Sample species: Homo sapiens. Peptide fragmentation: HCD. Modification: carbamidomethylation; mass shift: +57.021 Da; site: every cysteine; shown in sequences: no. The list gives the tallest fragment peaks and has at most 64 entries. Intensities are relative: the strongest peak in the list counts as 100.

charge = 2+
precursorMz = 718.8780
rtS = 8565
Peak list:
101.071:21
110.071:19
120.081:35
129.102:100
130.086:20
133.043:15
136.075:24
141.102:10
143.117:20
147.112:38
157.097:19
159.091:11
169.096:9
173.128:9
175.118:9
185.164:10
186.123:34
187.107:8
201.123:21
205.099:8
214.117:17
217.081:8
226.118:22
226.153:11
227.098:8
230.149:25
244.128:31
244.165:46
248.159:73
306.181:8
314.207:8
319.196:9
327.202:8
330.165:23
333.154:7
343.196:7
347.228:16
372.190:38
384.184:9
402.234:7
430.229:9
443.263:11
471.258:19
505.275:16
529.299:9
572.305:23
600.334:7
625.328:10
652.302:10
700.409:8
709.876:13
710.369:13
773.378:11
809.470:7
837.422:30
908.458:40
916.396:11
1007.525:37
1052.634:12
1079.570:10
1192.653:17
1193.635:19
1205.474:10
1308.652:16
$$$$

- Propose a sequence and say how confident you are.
  KDSVVAGFQWATK (confidence 0.99)

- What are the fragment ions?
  {"y1+": 147.112, "y2+": 248.159, "y3+": 319.196, "y4+": 505.275, "y7+": 837.422, "y8+": 908.458, "y9+": 1007.525, "y11+": 1193.635, "y12+": 1308.652, "b2+": 244.128, "b4+": 430.229, "b5+": 529.299, "b6+": 600.334, "y1-H2O+": 129.102, "y1-NH3+": 130.086, "y2-H2O+": 230.149, "b2-H2O+": 226.118, "a4+": 402.234, "precursor-H2O++": 709.876, "precursor-NH3++": 710.369, "internal SV-H2O": 169.096, "internal SV": 187.107, "internal VVAG": 327.202, "internal GFQ": 333.154, "imm(Q)": 101.071, "imm(F)": 120.081, "imm(W)": 159.091}

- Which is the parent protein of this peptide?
  Elongation factor 2 (EEF2, P13639), residues 676 to 688.

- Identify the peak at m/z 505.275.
  mz=505.275; ion=y4+; description=the last 4 residues (WATK), charge 1+

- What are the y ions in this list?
  y1, y2, y3, y4, y7, y8, y9, y11 and y12.

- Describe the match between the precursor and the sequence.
  The theoretical m/z is 718.8803, which gives an error of -3.1 ppm.